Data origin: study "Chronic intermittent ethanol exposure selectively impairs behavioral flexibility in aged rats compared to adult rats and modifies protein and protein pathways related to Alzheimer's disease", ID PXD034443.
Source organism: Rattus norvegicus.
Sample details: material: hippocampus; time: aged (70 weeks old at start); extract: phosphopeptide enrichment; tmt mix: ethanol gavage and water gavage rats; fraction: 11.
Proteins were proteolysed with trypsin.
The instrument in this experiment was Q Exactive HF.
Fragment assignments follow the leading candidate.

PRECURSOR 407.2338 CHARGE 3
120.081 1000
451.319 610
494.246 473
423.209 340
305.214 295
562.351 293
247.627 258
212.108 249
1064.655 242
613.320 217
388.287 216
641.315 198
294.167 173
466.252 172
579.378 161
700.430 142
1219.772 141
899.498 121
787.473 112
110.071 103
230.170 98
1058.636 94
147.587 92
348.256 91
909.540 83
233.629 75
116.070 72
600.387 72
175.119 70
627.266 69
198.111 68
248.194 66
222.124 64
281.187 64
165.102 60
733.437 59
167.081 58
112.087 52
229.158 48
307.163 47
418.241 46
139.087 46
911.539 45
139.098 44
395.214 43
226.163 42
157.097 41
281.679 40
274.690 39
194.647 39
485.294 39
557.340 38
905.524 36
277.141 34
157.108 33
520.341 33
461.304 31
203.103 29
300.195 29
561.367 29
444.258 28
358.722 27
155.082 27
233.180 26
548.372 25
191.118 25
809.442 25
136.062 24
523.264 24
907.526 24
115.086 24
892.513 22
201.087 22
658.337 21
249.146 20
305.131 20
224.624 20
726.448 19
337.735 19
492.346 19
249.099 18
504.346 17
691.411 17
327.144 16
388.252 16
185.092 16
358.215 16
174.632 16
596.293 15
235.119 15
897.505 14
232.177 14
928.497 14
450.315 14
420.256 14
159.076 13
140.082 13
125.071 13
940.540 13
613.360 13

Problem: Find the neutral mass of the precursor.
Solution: With 1.00728 as the proton mass, (m/z − 1.00728) × 3 = 1218.680 Da.

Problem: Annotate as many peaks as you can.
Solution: 451.319: y1; 226.163: y1^2+; 579.378: y2; 726.448: y3; 294.167: b2; 147.587: b2^2+; 423.209: b3; 212.108: b3^2+; 494.246: b4; 247.627: b4^2+; 641.315: b5; 561.367: y2-H2O; 562.351: y2-NH3; 281.679: y2-NH3^2+; 277.141: b2-NH3; 203.103: b3-H2O^2+; 395.214: a3; 466.252: a4; 613.320: a5; 201.087: int EA; 110.071: immonium H; 112.087: immonium R-NH3; 120.081: immonium F; 305.214: whole tag

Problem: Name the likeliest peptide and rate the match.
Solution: RHEAFQK(tmtpro) (90%)

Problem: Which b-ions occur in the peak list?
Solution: b2, b3, b4 and b5.

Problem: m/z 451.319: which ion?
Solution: At m/z 451.319: y1, corresponding to the last residue (K), charge 1+.